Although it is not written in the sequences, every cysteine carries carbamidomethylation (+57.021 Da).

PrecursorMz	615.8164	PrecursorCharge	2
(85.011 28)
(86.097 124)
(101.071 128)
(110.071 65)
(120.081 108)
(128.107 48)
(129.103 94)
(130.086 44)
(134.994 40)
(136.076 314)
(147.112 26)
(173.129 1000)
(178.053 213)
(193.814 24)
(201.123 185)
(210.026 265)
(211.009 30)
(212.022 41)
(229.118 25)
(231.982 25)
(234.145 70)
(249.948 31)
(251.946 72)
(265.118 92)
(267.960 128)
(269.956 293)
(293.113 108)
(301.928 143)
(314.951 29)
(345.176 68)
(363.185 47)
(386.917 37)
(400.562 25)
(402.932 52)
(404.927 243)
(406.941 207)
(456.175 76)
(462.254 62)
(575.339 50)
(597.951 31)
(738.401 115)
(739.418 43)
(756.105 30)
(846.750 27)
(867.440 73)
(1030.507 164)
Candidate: TVYEYLVESK (99%)
Modified residues: none | Chemical formula: C57H87N11O19 | Theoretical neutral mass: 1229.6180 Da | Mass error: +0.2 ppm | Intensity explained: 53% | Backbone bonds with an ion: 8 of 9 | Taxon: Leishmania tarentolae
Fragment ions:
86.097  immonium L/I
129.103  y(1)-H2O
130.086  y(1)-NH3
136.076  immonium Y
147.112  y(1)
173.129  a(2)
201.123  b(2)
229.118  int(VE)
234.145  y(2)
265.118  int(YE-CO)
293.113  int(YE)
345.176  y(3)-H2O
363.185  y(3)
456.175  int(YEY)
462.254  y(4)
575.339  y(5)
738.401  y(6)
867.440  y(7)
1030.507  y(8)

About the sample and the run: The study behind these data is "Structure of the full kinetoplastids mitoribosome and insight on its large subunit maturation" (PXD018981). The study's record names Leishmania tarentolae and Trypanosoma cruzi cruzi. Peptides were generated by digestion with trypsin. Source instrument: Q Exactive.